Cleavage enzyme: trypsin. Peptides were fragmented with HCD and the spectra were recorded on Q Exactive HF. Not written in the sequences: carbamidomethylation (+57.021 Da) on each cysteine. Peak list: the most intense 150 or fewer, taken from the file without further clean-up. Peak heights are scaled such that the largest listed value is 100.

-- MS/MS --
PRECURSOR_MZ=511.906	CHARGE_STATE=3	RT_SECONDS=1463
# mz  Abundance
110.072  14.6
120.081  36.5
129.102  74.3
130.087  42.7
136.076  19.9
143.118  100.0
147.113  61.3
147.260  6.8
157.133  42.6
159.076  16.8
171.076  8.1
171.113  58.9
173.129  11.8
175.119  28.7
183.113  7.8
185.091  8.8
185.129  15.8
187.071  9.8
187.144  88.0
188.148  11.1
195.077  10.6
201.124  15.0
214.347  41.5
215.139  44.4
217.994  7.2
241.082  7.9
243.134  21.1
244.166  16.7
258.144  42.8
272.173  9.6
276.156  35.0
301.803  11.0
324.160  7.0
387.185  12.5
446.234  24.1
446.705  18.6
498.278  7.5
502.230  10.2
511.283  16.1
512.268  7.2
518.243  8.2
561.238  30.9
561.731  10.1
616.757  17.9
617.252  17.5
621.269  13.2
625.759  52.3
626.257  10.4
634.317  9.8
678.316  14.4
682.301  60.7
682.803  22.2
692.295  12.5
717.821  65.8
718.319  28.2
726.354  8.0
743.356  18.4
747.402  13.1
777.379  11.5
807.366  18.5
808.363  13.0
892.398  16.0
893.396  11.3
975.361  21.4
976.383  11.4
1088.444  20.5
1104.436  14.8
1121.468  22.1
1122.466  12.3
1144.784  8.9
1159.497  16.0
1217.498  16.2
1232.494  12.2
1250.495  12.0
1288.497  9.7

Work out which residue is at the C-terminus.
K, lysine.

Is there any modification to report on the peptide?
Negative.

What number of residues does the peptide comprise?
It contains 13 residues.

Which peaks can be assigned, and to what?
y1 +K at 147.113; y2 +E at 276.156; y5 +SEE at 621.269; y6 +R at 777.379; y7 +D at 892.398; y7++ at 446.705; y9 +ND at 1121.468; y9++ at 561.238; y10 +E at 1250.495; y10++ at 625.759; y11++ +L at 682.301; y12++ +A at 717.821; b2 +VA at 171.113; y1-H2O at 129.102; y1-NH3 at 130.087; y2-H2O at 258.144; y3-H2O at 387.185; y9-NH3 at 1104.436; y10-H2O at 1232.494; y10-H2O++ at 616.757; a2 at 143.118; AL-CO internal at 157.133; AL internal at 185.129; LE-CO internal at 215.139; LE internal at 243.134; y10++ 13C at 626.257; y11++ 13C at 682.803; y12++ 13C at 718.319; y7 13C at 893.396; y9 13C at 1122.466

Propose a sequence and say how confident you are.
VALENDDRSEEEK [0.99]

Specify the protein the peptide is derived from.
Ataxin-2 (Atxn2, O70305, Mus musculus), residues 427 to 439 (not unique: other genes encoding it, 1).

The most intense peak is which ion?
Identity of m/z 143.118: a2 - the first 2 residues (VA), charge 1+, minus CO.

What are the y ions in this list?
y1, y2, y5, y6, y7, y9, y10, y11 and y12.

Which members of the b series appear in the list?
b2.